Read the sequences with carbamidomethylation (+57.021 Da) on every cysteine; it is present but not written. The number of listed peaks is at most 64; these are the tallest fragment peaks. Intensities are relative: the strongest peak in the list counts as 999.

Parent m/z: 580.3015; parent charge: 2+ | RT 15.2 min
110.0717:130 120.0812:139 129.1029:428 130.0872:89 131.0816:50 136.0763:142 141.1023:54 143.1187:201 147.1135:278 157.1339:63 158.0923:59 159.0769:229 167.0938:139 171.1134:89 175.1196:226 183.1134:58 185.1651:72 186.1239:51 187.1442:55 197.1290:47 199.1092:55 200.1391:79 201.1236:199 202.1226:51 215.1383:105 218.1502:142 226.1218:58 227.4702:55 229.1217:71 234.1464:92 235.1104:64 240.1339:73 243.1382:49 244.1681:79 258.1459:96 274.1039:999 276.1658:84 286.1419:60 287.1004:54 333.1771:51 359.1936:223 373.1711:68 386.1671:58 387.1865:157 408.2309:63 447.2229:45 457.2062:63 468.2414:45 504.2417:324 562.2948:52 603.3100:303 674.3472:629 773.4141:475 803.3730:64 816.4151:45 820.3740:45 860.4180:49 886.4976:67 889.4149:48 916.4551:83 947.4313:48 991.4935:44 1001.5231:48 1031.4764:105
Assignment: TGDIVAVGNDAK, 0.99
Modified residues: none
Molecular formula: C48H82N14O19
Calculated monoisotopic mass: 1158.5881 Da
Precursor mass error: +0.3 ppm
Backbone bonds with an ion: 10 of 11
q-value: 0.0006
Measured neutral mass: 1158.588 Da
Order not fixed by the main ion series: T1-G2
Peak labels: 147.1135 -> y1 +K, 218.1502 -> y2 +A, 333.1771 -> y3 +D, 447.2229 -> y4 +N, 504.2417 -> y5 +G, 603.3100 -> y6 +V, 674.3472 -> y7 +A, 773.4141 -> y8 +V, 886.4976 -> y9 +I, 1001.5231 -> y10 +D, 159.0769 -> b2 +TG, 274.1039 -> b3 +D, 387.1865 -> b4 +I, 129.1029 -> y1-H2O, 130.0872 -> y1-NH3, 200.1391 -> y2-H2O, 201.1236 -> y2-NH3, 468.2414 -> b5-H2O, 131.0816 -> a2, 359.1936 -> a4, 143.1187 -> int VA-CO, 171.1134 -> int VA, 286.1419 -> int GDI, 287.1004 -> int GND, 386.1671 -> int VGND

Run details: The sample was digested using trypsin. Measured on Q Exactive HF (HCD).